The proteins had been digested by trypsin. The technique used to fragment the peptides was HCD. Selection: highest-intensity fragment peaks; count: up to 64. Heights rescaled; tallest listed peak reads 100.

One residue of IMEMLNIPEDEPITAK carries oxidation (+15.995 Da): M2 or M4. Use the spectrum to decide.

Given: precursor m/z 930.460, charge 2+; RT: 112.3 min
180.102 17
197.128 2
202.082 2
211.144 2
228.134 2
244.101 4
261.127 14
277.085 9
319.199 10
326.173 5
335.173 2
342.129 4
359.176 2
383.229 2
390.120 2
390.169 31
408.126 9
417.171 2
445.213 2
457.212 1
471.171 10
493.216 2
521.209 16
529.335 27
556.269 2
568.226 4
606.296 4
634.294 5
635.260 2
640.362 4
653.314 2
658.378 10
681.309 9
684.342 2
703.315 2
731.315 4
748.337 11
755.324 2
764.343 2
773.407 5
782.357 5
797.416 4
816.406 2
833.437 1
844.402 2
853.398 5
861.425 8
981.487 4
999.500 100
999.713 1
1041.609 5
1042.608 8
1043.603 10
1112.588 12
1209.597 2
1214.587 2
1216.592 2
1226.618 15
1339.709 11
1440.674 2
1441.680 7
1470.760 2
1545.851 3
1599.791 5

Agreement with b2 at 261.127, b3 at 390.169 and y14 at 1599.791 is found for M2 but not for M4. IM(ox)EMLNIPEDEPITAK, with M2 as the site.

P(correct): 0.99
Peak labels:
197.13: b2-CH4SO
211.14: internal IP
228.13: internal LN
261.13: b2
277.09: internal M(ox)E
319.20: y3
326.17: b3-CH4SO
342.13: internal PED
359.18: internal MLN
383.23: internal PITA
390.17: b3
408.13: internal M(ox)EM
457.21: b4-CH4SO
471.17: internal PEDE
493.22: a4
521.21: b4
529.34: y5
568.23: internal PEDEP
606.30: a5
634.29: b5
640.36: y6-H2O
658.38: y6
681.31: internal PEDEPI
684.34: b6-CH4SO
731.32: b6-NH3
748.34: b6
773.41: y7
844.40: b7-NH3
861.43: b7
981.49: y9-H2O
999.50: y9
1112.59: y10
1209.60: y11-NH3
1226.62: y11
1339.71: y12
1470.76: y13
1599.79: y14